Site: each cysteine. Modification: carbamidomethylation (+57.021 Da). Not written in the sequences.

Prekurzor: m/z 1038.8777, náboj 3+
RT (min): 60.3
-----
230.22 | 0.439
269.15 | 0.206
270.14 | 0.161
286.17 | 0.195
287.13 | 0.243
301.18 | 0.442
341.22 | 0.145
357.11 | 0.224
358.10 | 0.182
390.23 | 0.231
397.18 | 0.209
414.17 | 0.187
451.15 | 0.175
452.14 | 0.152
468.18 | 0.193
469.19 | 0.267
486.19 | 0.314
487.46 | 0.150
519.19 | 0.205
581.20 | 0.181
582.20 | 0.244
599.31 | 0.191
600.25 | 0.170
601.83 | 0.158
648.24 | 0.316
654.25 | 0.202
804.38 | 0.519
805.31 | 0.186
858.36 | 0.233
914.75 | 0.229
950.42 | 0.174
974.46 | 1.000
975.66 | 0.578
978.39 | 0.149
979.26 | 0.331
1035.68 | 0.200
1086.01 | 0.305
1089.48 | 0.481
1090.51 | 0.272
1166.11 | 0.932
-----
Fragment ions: 974.46 = y9, 975.66 = y9 13C, 804.38 = y7, 1089.48 = y10, 648.24 = y5, 486.19 = b5, 1086.01 = y21^2+, 1090.51 = y10 13C, 469.19 = b5-NH3, 582.20 = b6-NH3, 287.13 = b3, 858.36 = y16^2+, 390.23 = y3, 914.75 = y17^2+, 397.18 = b4-H2O, 269.15 = b3-H2O, 519.19 = y4, 286.17 = y2-NH3, 468.18 = b5-H2O, 599.31 = b6, 805.31 = y7 13C, 581.20 = b6-H2O, 950.42 = y18^2+, 601.83 = y11^2+, 978.39 = y19^2+
Proposed peptide: GQTQALSVCTLGALGDVQILDGLGVEESKR
Confidence: 0.99
Other contenders: none close
Modifications: only the fixed ones
Elemental formula: C131H224N38O47S
Theoretical neutral mass: 3113.6027 Da
Matched intensity: 64%
Backbone bonds with an ion: 15 of 29
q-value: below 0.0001
Organism: Bacillus subtilis

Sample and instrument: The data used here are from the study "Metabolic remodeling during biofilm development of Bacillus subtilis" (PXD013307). Material from Bacillus subtilis subsp. subtilis NCIB 3610 = ATCC 6051 = DSM 10 was analysed. The sample: strain: NCIB 3610; material: pellicle biofilm cells; time: 28 h. Digested with trypsin. Method used for fragmentation: HCD. MS2 resolution: low (0.5 m/z tolerance).